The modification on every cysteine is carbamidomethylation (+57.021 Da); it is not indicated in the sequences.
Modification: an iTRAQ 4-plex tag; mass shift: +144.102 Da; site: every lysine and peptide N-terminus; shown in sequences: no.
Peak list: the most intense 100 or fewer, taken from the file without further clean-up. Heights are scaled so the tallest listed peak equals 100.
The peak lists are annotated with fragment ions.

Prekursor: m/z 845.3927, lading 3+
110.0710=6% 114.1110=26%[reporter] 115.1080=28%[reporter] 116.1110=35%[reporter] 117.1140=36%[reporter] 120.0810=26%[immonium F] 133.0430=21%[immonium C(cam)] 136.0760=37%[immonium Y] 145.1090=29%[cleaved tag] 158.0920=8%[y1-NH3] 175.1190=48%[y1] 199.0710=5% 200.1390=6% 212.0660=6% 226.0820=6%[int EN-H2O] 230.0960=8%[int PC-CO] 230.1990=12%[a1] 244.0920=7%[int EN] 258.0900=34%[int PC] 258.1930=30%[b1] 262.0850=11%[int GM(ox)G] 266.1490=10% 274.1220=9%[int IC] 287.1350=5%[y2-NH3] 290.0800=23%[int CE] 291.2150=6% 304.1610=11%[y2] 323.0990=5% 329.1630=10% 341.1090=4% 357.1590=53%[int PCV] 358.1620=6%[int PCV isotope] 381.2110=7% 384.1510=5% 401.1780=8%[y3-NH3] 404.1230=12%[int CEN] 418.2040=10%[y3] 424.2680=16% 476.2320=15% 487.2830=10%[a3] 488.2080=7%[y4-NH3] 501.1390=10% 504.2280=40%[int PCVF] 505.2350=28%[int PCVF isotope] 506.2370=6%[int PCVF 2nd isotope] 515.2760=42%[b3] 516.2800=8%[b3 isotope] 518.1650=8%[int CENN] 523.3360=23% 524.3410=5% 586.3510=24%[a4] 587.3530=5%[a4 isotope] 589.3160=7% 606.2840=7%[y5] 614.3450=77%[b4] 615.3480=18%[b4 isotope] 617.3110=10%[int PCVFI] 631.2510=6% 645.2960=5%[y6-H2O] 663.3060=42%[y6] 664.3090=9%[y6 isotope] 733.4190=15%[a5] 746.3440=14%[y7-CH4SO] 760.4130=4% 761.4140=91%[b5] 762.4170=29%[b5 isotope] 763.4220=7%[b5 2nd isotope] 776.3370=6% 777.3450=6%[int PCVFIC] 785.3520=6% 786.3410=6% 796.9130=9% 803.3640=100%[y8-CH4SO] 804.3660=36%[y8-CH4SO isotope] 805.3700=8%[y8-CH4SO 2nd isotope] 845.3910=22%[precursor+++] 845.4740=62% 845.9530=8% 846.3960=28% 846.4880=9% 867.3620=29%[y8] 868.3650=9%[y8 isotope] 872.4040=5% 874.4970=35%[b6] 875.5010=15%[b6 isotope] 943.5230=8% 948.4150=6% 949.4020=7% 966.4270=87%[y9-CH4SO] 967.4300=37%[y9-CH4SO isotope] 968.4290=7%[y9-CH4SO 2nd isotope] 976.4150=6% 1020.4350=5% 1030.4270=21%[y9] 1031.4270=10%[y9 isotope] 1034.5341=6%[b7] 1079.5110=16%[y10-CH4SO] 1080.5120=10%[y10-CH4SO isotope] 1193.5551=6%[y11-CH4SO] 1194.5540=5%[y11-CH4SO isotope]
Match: LPCVFICENNLYGM(ox)GTSNER (0.99)
Modifications: oxidation on M14 | Precursor error: +1.6 ppm | Share of listed intensity explained: 82% | Protein match: Pyruvate dehydrogenase E1 component subunit alpha, testis-specific form, mitochondrial (Pdha2, P35487) | Position in protein: 217-236 | Taxon: Mus musculus | Measured neutral mass: 2533.156 Da | Stretches of unproven order: P2-C3, E8-L11, G13-M14, T16-S17

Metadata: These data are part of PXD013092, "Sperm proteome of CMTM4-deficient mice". The sample analysed here came from Mus musculus. Conditions of this sample: material: sperm; itraq mix: Cmtm4 knockout and wild type. The enzyme used for digestion was trypsin. Measured on Q Exactive.